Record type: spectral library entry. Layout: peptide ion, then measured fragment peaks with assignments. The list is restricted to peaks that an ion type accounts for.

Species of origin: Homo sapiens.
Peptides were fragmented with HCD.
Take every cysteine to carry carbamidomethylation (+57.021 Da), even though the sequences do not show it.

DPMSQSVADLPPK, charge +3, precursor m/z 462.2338
129.103 8 y1-H2O
130.088 3 y1-NH3
147.114 7 y1
183.150 6 int. LP-CO
185.094 7 a2
187.073 3 int. AD
195.114 3 int. PP
198.088 3 int. SQ-H2O
201.107 4 int. PM-CO
201.125 8 int. DL-CO
211.146 6 int. LP
213.089 5 b2
216.100 6 int. SQ
219.081 2 int. MS
226.157 10 y2-H2O
229.102 7 int. PM
229.121 1 int. DL
244.167 34 y2
285.119 3 int. SQS-H2O
300.157 3 int. ADL
303.131 4 int. SQS
316.134 6 a3
323.209 11 y3-H2O
326.120 5 b3-H2O
341.221 100 y3
344.130 10 b3
397.210 2 int. ADLP
413.152 7 b4-H2O
431.163 10 b4
434.175 1 int. MSQS
436.296 3 y4-H2O
444.195 5 int. PMSQ
454.306 50 y4
541.213 5 b5-H2O
559.221 7 b5
569.332 9 y5
622.362 3 y6-H2O
628.244 23 b6-H2O
640.371 32 y6
646.255 19 b6
727.310 3 b7-H2O
739.443 2 y7
745.320 4 b7
Est. probability: 99%

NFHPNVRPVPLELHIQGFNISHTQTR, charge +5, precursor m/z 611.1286
211.145 12 int. PL
223.156 14 int. LH-CO
225.099 13 int. SH
234.124 51 a2
235.121 15 int. HP
242.151 14 int. IQ
251.151 24 int. LH
259.140 6 y2-NH3
262.120 14 b2
285.135 13 int. FH
312.666 18 y5-H2O(2+)
321.670 22 y5(2+)
333.158 6 int. QGF
356.182 15 y6-H2O(2+)
381.167 35 b3-H2O
382.158 6 b3-NH3
399.179 31 b3
404.227 28 y3
467.272 13 int. PNVR
487.262 6 y4-H2O
505.273 92 y4
513.603 13 y13(3+)
551.302 15 y14(3+)
580.797 20 y10(2+)
624.329 14 y5-H2O
625.315 6 y5-NH3
635.821 18 y11-H2O(2+)
636.313 28 y11-NH3(2+)
642.334 85 y5
644.829 13 y11(2+)
663.396 19 int. PNVRPV
700.879 29 b12(2+)
701.376 42 y12(2+)
711.355 24 y6-H2O
729.366 100 y6
737.385 8 b19(3+)
748.894 8 b13-NH3(2+)
757.427 26 b13(2+)
769.902 8 y13(2+)
842.442 15 y7
938.485 6 y8-H2O
956.495 23 y8
1103.581 7 y9
1160.601 26 y10
1253.703 6 b11-H2O
1288.644 23 y11
1401.725 17 y12
1513.827 6 b13
Est. probability: 99%